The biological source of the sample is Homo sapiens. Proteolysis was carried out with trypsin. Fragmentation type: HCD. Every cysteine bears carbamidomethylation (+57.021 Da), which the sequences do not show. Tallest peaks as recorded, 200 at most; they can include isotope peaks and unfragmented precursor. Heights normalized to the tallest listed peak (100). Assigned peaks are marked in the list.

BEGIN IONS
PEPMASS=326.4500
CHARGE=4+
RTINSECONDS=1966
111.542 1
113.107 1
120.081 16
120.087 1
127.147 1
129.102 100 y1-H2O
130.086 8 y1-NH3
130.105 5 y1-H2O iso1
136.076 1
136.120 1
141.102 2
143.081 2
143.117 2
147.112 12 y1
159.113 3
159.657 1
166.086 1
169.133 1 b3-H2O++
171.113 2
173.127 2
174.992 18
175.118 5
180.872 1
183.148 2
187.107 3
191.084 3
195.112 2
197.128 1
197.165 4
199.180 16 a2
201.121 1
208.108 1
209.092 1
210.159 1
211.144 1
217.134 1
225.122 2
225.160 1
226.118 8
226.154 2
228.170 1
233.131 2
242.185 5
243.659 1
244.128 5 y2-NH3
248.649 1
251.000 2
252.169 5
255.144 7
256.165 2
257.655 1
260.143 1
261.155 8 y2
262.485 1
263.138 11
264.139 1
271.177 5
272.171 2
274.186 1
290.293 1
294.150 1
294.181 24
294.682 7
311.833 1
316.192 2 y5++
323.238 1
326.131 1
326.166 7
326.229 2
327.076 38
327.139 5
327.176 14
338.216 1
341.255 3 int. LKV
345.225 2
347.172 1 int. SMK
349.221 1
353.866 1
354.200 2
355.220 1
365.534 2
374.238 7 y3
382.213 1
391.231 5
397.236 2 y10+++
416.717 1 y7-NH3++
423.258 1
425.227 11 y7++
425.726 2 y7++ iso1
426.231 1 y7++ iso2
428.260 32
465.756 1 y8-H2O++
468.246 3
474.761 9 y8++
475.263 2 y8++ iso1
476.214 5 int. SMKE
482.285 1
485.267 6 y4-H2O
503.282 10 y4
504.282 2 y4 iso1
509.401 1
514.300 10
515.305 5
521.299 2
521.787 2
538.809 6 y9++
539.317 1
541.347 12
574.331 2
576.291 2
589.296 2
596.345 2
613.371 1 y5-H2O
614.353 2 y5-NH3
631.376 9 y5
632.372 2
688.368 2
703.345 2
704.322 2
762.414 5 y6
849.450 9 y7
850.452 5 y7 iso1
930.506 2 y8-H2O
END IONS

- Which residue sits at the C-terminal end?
  Lysine, written K.

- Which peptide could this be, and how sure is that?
  1) ILKVSMKELNK (prob. 0.99)

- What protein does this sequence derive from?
  Protein delta homolog 1 (DLK1, P80370), residues 284 to 294.

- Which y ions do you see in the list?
  y1, y2, y3, y4, y5, y6, y7, y8, y9 and y10.

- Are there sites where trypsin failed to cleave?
  After K3 and K7; 2 in total.